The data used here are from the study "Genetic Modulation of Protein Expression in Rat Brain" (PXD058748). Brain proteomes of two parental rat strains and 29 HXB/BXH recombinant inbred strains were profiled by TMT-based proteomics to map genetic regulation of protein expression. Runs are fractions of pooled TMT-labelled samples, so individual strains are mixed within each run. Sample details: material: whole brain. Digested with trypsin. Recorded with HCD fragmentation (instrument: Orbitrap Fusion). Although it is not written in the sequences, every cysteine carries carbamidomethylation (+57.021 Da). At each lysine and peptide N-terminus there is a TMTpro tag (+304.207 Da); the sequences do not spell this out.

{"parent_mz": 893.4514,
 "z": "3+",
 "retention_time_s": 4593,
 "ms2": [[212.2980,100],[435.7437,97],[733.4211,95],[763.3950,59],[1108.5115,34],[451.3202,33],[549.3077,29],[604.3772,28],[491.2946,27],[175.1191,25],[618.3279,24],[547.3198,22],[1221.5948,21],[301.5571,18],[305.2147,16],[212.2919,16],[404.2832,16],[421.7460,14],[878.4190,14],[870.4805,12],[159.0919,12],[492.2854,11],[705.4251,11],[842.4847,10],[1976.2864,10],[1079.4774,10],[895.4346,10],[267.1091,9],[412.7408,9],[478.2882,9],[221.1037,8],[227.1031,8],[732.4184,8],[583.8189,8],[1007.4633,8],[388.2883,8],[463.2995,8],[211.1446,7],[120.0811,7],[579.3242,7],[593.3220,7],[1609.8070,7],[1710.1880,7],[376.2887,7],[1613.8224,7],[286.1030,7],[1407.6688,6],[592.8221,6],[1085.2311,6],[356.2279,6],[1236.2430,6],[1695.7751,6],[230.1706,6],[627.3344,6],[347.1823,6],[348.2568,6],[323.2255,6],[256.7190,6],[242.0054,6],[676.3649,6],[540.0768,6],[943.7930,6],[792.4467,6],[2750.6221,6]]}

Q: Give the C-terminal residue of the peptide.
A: R (arginine).

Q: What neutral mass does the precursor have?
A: Result 2677.332 Da; calc: (m/z − 1.00728) × 3.

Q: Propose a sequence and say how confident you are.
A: WLEHLNSSWITEDSESIATR [confident]

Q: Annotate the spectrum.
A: y1 at 175.12 | y5 at 547.32 | y6 at 676.36 | y7 at 763.40 | y8 at 878.42 | y9 at 1007.46 | y10 at 1108.51 | y11 at 1221.59 | y12 at 1407.67 | y15 at 1695.78 | b1 at 491.29 | b2 at 604.38 | b3 at 733.42 | b4 at 870.48 | b4(2+) at 435.74 | b5(2+) at 492.29 | b6(2+) at 549.31 | b7(2+) at 592.82 | b7-H2O(2+) at 583.82 | b8-H2O(2+) at 627.33 | a1 at 463.30 | a3 at 705.43 | a4 at 842.48 | int. EH at 267.11 | immonium W at 159.09 | tag ion at 305.21 | b7(2+) M+1 at 593.32

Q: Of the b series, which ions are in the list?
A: b1, b2, b3, b4, b5, b6 and b7.

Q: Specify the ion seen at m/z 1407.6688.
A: That's y12 at m/z 1407.6688, in other words the last 12 residues (WITEDSESIATR), charge 1+.